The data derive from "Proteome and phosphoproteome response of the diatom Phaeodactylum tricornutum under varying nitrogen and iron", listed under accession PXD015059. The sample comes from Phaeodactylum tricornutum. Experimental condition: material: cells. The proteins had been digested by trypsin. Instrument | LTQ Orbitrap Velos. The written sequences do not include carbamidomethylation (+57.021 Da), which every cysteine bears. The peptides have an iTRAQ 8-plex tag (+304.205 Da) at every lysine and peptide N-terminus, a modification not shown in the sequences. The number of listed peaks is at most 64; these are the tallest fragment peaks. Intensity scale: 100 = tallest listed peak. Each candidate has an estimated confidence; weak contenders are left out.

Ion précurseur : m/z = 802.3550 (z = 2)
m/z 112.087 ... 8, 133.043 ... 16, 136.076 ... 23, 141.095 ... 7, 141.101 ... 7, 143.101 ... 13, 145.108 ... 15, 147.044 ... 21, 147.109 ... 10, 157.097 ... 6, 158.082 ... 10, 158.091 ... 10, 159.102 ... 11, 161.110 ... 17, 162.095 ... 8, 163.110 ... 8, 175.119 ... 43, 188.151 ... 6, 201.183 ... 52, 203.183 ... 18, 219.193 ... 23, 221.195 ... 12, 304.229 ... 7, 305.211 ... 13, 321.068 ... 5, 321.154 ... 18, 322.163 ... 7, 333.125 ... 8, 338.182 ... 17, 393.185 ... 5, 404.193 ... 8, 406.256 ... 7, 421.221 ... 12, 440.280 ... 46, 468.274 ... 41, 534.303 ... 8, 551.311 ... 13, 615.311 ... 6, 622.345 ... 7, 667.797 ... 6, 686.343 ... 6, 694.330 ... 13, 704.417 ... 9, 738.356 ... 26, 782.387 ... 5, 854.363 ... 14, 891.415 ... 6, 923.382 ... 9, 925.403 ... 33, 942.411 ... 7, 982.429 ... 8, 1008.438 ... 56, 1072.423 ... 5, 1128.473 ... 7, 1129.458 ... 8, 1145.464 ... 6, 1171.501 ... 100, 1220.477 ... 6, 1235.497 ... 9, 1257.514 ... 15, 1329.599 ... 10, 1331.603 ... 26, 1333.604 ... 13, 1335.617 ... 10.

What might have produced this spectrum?
1) YM[Oxidation]ACCLM[Oxidation]YR (99%)

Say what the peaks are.
440.28 is a1, 175.12 is y1, 468.27 is b1, 925.40 is y7-CH4SO, 136.08 is Imm-Y, 321.15 is y2-NH3, 338.18 is y2, 133.04 is Imm-C(cam), 854.36 is y6-CH4SO, 551.31 is b2-CH4SO, 694.33 is y5-CH4SO, 305.21 is tag ion, 421.22 is y3-CH4SO, 158.09 is y1-NH3, 112.09 is Imm-R-NH3, 534.30 is y4-CH4SO, 942.41 is b5-CH4SO, 622.35 is b3-CH4SO, 686.34 is b3, 615.31 is b2

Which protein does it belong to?
Tubulin alpha chain (Q5G916), residues 312 to 320.

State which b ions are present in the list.
b1, b2 and b3.